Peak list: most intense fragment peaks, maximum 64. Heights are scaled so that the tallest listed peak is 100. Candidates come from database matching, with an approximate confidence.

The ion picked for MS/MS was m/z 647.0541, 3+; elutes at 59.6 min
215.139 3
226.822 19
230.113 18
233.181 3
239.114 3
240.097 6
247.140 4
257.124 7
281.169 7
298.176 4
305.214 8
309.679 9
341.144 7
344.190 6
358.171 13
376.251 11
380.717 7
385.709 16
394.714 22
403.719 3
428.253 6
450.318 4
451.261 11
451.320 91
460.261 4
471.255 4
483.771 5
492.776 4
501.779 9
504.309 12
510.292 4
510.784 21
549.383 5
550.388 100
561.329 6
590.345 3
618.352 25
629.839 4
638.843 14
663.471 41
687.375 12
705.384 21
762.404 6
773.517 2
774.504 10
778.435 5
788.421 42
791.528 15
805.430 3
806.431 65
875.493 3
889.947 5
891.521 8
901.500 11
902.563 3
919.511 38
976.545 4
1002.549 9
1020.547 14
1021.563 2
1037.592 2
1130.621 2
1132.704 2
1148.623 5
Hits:
  [TMTpro]-AQGGSTITQQLVK[TMTpro] (firm)
Mass error: +0.5 ppm; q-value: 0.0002; Taxon: Bdellovibrio bacteriovorus; Measured neutral mass: 1938.140 Da
Peak annotations:
215.139 3 TI internal
226.822 19 ?
230.113 18 TQ internal
233.181 3 ?
239.114 3 ?
240.097 6 ?
247.140 4 ?
257.124 7 QQ internal
281.169 7 ?
298.176 4 ?
305.214 8 cleaved tag
309.679 9 ?
341.144 7 ?
344.190 6 ?
358.171 13 TQQ internal
376.251 11 b1
380.717 7 ?
385.709 16 ?
394.714 22 ?
403.719 3 ?
428.253 6 ?
450.318 4 ?
451.261 11 ?
451.320 91 y1
460.261 4 ?
471.255 4 ITQQ internal
483.771 5 ?
492.776 4 ?
501.779 9 ?
504.309 12 b2
510.292 4 ?
510.784 21 ?
549.383 5 ?
550.388 100 y2
561.329 6 b3
590.345 3 ?
618.352 25 b4
629.839 4 ?
638.843 14 ?
663.471 41 y3
687.375 12 b5-H2O
705.384 21 b5
762.404 6 ?
773.517 2 y4-H2O
774.504 10 y4-NH3
778.435 5 a6
788.421 42 b6-H2O
791.528 15 y4
805.430 3 ?
806.431 65 b6
875.493 3 ?
889.947 5 ?
891.521 8 a7
901.500 11 b7-H2O
902.563 3 y5-NH3
919.511 38 b7
976.545 4 ?
1002.549 9 b8-H2O
1020.547 14 ?
1021.563 2 ?
1037.592 2 ?
1130.621 2 b9-H2O
1132.704 2 ?
1148.623 5 b9

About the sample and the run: Origin (species): Bdellovibrio bacteriovorus HD100. The peptides come from proteins digested with trypsin. MS/MS acquired on Orbitrap Fusion Lumos.